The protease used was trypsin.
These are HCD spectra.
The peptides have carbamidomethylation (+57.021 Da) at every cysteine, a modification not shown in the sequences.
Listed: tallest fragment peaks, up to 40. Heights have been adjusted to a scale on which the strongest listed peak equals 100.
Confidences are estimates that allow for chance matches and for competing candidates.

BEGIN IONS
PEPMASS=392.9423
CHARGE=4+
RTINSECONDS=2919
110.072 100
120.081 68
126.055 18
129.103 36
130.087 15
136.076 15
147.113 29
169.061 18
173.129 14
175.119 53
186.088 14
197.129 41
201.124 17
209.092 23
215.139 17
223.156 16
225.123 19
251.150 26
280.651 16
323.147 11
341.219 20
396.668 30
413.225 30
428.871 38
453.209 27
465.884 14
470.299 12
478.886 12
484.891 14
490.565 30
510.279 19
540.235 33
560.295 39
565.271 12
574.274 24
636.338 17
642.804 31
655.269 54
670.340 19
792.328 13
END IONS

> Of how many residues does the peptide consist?
The peptide has 13 residues.

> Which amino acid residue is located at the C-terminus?
R, arginine.

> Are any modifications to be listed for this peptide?
Yes, the peptide bears deamidation on Q6.

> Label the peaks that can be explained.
{"y1 +R": 175.12, "y3 +YD": 453.21, "y5 +DS": 655.27, "y6 +H": 792.33, "y6++": 396.67, "y9++ +LQ[+0.9840]L": 574.27, "y10++ +H": 642.80, "y10+++": 428.87, "y12+++ +GQ": 490.57, "y9-H2O++": 565.27, "a2": 129.10, "int GQ": 186.09, "int HL-CO": 223.16, "int HL": 251.15, "int GQH": 323.15, "Imm-H": 110.07, "Imm-Y": 136.08}

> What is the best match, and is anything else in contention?
VGQHLQ[+0.9840]LHDSYDR, probability 90%

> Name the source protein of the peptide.
Myosin-binding protein C, cardiac-type (MYBPC3, Q14896), residues 203 to 215.